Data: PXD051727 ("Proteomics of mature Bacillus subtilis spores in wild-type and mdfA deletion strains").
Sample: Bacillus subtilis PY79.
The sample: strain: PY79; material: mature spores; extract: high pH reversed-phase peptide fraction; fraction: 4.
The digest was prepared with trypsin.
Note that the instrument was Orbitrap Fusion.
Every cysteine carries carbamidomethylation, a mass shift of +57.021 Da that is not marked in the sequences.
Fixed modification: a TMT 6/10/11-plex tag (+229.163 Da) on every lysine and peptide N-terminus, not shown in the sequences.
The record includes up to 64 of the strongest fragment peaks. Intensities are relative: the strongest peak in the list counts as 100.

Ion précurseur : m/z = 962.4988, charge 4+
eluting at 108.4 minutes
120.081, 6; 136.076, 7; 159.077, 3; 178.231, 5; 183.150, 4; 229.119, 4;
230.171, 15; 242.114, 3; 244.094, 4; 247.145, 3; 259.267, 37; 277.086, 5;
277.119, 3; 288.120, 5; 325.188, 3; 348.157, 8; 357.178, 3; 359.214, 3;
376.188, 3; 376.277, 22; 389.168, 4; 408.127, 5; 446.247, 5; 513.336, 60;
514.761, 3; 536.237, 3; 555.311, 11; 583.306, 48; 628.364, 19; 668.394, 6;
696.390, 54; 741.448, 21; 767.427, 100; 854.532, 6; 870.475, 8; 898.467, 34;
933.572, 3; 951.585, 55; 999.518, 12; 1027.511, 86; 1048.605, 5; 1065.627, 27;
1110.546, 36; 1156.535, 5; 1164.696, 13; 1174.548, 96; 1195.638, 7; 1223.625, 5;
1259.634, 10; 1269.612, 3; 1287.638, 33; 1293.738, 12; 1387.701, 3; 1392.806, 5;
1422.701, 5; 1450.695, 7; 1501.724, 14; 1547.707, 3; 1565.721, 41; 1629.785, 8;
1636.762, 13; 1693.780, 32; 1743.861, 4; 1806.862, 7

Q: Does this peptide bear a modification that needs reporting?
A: Yes: oxidation on M8.

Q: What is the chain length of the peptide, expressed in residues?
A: Residues: 30.

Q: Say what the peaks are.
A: y1 (376.277), y2 (513.336), y3 (628.364), y4 (741.448), y5 (854.532), y6 (951.585), y7 (1065.627), y8 (1164.696), y9 (1293.738), y10 (1392.806), y13^2 (870.475), b1 (359.214), b2 (446.247), b3 (583.306), b4 (696.390), b5 (767.427), b6 (898.467), b7 (1027.511), b8 (1174.548), b9 (1287.638), b10 (1450.695), b11 (1565.721), b12 (1636.762), b13 (1693.780), b14 (1806.862), y6-18 (933.572), y7-17 (1048.605), b8-64 (1110.546), b8-18 (1156.535), b9-64 (1223.625), b9-18 (1269.612), b11-64 (1501.724), b11-18 (1547.707), b13-64 (1629.785), a3 (555.311), a4 (668.394), a7 (999.518), a9 (1259.634), a10 (1422.701), SA internal (159.077), VE internal (229.119), DAG internal (244.094), FV internal (247.145), EM[Oxidation] internal (277.086), EF internal (277.119), SAE internal (288.120), NPI internal (325.188), AEF internal (348.157), DAGI internal (357.178), EFV internal (376.188), TSAE internal (389.168), MEM[Oxidation] internal (408.127), Imm-F (120.081), Imm-Y (136.076), intact tag (230.171)

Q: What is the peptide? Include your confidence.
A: ESHLAMEM[Oxidation]LYDAGIITSAEFVEVNPILDHK 98%

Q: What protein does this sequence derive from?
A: Arginase (rocF, P39138), residues 247 to 276.

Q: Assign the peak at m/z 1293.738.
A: For m/z 1293.738, the assignment is y9: the last 9 residues (EVNPILDHK), charge 1+.

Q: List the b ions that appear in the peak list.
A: b1, b2, b3, b4, b5, b6, b7, b8, b9, b10, b11, b12, b13 and b14.